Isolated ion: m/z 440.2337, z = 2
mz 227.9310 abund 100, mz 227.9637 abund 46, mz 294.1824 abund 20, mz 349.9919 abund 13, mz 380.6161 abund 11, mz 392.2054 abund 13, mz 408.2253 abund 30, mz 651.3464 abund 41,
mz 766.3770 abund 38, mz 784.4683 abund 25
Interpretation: LDGSVNFK
Probability: 0.99
Modifications: none | Calculated monoisotopic mass: 878.4498 Da | Precursor neutral mass: 878.453 Da | Order not fixed by the main ion series: G3-V5, F7-K8
Fragment matches:
294.1824	y2
408.2253	y3
651.3464	y6
766.3770	y7

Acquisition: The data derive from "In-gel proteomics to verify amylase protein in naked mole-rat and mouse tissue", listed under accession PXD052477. The study's record names Mus musculus and Heterocephalus glaber. Sample details: extract: in-gel tryptic digest. Digestion was done with trypsin. The instrument in this experiment was Orbitrap Exploris 480; ions were fragmented by HCD.